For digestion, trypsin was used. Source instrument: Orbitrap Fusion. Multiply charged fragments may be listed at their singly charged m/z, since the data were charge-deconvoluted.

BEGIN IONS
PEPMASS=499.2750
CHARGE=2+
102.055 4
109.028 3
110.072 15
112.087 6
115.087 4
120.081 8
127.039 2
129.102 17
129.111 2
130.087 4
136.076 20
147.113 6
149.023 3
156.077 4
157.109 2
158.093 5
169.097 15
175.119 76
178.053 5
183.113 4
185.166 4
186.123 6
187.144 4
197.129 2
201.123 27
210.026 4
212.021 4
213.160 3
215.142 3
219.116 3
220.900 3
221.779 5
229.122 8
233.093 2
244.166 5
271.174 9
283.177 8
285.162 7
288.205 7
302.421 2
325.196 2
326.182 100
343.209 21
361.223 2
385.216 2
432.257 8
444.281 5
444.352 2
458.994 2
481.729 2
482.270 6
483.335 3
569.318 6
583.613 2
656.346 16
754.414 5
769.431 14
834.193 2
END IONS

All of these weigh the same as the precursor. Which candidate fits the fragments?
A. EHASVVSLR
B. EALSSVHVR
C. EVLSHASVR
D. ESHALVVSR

Option: C; peptide: EVLSHASVR.

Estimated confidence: very strong, 99%
Fragment assignments:
175.119 → y1
201.123 → a2
343.209 → y3-H2O
656.346 → y6
110.072 → imm H
769.431 → y7
432.257 → y4
229.122 → b2
285.162 → y5++
112.087 → imm R-NH3
569.318 → y5
158.093 → y1-NH3
102.055 → a1
185.166 → internal VL-CO
213.160 → internal VL
385.216 → y7++
157.109 → y1-H2O
361.223 → y3